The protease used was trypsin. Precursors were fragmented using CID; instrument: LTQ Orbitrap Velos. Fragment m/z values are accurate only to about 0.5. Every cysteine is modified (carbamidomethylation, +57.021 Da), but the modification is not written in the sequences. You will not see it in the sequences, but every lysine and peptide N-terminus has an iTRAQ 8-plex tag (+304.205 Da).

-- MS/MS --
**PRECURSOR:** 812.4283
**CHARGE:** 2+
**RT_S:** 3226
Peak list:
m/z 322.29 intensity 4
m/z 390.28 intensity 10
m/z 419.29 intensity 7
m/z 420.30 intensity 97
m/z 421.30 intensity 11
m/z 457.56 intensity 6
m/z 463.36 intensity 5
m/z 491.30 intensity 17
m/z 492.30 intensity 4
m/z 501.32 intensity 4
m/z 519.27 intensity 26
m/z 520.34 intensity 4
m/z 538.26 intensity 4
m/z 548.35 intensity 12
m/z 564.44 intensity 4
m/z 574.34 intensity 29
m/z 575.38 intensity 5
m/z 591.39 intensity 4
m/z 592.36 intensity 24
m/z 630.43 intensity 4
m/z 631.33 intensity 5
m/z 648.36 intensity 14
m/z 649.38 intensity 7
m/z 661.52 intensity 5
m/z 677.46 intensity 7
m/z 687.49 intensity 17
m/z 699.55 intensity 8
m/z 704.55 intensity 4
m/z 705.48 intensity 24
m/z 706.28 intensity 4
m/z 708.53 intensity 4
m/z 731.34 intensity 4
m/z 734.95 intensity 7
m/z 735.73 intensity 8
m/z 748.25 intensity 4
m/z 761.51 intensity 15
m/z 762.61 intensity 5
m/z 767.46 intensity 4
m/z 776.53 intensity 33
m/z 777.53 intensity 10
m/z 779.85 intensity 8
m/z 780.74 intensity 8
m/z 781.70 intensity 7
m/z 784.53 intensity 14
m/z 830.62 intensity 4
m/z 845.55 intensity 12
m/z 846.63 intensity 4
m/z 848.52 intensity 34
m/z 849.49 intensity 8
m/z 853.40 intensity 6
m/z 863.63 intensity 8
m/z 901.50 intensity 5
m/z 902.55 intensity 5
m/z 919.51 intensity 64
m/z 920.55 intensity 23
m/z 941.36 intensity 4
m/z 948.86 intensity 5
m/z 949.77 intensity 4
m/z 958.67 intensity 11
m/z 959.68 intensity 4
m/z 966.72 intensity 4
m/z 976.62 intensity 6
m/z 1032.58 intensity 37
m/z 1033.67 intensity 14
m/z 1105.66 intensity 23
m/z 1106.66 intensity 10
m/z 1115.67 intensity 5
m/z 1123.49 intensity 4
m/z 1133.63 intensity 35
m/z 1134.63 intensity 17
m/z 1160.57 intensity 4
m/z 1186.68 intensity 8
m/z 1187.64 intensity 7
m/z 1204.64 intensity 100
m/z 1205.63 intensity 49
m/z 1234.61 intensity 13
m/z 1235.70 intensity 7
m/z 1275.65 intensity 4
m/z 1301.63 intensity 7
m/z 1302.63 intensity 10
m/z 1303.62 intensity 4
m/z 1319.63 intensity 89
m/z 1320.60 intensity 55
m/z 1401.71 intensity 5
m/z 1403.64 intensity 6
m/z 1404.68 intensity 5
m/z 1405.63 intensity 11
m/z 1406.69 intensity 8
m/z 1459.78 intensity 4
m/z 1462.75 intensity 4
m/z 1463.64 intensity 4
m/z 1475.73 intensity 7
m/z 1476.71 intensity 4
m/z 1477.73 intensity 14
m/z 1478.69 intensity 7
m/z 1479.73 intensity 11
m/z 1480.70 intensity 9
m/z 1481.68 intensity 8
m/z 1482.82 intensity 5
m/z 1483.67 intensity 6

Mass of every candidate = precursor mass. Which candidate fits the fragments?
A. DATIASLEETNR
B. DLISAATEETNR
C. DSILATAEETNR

Option A: DATIASLEETNR. The number of matched b and y ions is 18 for A, 8 for B and 8 for C.

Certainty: firm, 99%
Peak annotations: y(3) 390.28; b(1) 420.30; b(1) M+1 421.30; a(2) 463.36; b(2) 491.30; b(2) M+1 492.30; y(4)-H2O 501.32; y(4) 519.27; y(4) M+1 520.34; a(3) 564.44; b(3)-H2O 574.34; b(3) 592.36; y(5)-H2O 630.43; y(5)-NH3 631.33; y(5) 648.36; y(5) M+1 649.38; a(4) 677.46; b(4)-H2O 687.49; b(4) 705.48; b(4) M+1 706.28; y(6) 761.51; y(6) M+1 762.61; b(5) 776.53; b(5) M+1 777.53; b(6)-H2O 845.55; b(6)-H2O M+1 846.63; y(7) 848.52; y(7) M+1 849.49; b(6) 863.63; y(8)-H2O 901.50; y(8)-NH3 902.55; y(8) 919.51; y(8) M+1 920.55; b(7)-H2O 958.67; b(7)-H2O M+1 959.68; b(7) 976.62; y(9) 1032.58; y(9) M+1 1033.67; b(8) 1105.66; b(8) M+1 1106.66; y(10)-H2O 1115.67; y(10) 1133.63; y(10) M+1 1134.63; y(11)-H2O 1186.68; y(11) 1204.64; y(11) M+1 1205.63; b(9) 1234.61; b(9) M+1 1235.70